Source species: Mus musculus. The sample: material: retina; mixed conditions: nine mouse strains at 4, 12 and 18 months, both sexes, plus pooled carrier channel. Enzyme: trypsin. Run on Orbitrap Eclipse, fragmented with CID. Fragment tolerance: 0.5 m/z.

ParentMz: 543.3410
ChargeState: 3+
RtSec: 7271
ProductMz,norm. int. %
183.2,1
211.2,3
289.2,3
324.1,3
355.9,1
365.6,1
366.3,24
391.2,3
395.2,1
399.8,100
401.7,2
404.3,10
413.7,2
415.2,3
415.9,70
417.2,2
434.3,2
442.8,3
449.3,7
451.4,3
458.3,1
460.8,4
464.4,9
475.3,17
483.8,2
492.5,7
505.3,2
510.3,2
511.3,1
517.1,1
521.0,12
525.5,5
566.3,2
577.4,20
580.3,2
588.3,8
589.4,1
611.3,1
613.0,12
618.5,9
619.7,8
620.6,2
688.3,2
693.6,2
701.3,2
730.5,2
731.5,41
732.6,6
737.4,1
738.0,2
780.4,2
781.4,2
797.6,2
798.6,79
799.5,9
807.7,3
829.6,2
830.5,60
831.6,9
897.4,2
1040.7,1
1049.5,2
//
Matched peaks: {"y2+": 289.2, "b4++": 366.3, "y7++": 399.8, "y3+": 404.3, "b5++": 415.9, "y8++": 449.3, "b6++": 464.4, "y4+": 475.3, "b7++": 521.0, "b8++": 577.4, "y5+": 588.3, "y5+ M+1": 589.4, "b9++": 613.0, "b3+": 618.5, "y6+": 701.3, "b4+": 731.5, "b4+ M+1": 732.6, "y7+": 798.6, "y7+ M+1": 799.5, "b5+": 830.5, "b5+ M+1": 831.6}
Suggested sequence: (tmtpro)-TLVLVPLLAN(deam)NR (tentative); (tmtpro)-TLVLVPLLANN(deam)R (doubtful)
Protein match: S-arrestin (Sag, P20443) | Species: Mus musculus